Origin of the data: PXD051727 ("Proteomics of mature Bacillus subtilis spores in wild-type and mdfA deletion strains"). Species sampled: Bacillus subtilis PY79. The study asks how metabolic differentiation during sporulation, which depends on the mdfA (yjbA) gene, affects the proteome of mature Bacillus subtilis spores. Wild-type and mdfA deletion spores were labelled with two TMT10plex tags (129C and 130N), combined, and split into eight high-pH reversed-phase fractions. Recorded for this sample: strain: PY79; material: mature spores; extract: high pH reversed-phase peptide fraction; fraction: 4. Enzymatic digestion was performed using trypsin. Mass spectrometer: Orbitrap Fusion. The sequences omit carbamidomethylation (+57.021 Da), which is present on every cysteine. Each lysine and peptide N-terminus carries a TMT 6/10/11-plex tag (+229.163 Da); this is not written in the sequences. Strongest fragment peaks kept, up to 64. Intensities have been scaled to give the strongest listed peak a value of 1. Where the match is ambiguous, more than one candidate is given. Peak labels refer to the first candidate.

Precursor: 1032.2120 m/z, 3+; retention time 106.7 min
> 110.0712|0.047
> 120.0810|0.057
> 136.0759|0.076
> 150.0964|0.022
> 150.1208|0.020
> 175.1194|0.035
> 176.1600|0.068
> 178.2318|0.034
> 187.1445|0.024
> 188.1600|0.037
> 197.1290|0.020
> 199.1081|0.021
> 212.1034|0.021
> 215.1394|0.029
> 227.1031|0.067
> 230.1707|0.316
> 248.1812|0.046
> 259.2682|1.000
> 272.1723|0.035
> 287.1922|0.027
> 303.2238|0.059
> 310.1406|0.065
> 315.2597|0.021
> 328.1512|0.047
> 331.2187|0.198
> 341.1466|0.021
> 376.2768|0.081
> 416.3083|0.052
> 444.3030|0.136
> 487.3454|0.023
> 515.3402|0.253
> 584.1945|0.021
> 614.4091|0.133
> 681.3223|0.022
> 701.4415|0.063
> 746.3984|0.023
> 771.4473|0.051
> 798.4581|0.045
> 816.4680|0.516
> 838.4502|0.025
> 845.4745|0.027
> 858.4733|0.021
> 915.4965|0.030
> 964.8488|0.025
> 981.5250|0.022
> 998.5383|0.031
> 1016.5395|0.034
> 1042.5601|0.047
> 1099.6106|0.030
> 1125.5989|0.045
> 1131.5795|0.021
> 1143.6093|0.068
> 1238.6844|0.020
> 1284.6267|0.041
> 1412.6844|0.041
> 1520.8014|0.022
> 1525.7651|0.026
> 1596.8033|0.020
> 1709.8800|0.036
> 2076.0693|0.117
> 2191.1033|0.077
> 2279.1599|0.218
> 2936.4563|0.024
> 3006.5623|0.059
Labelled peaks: y5 at 584.1945, y9 at 1284.6267, y10 +Q at 1412.6844, y11 +I at 1525.7651, y12 +A at 1596.8033, y13 +L at 1709.8800, y18 at 2279.1599, b1 +T at 331.2187, b2 +I at 444.3030, b3 +A at 515.3402, b4 +V at 614.4091, b5 +S at 701.4415, b6 +D at 816.4680, b8 +PE at 1042.5601, b9 +T at 1143.6093, y18-NH3(2+) at 1131.5795, b6-H2O at 798.4581, b9-H2O at 1125.5989, b10-H2O at 1238.6844, a1 at 303.2238, a2 at 416.3083, a3 at 487.3454, int TI-CO at 187.1445, int TI-H2O at 197.1290, int PE-CO at 199.1081, int TI at 215.1394, int PE at 227.1031, int PET-H2O at 310.1406, int PET at 328.1512, whole tag at 230.1707
Peptide call: TIAVSDPETIELAIQTLKEENDNA + a sodium ion in place of a proton (+21.982 Da) (site open)
Confidence: very likely
Taxon: Bacillus subtilis
Precursor neutral mass: 3093.614 Da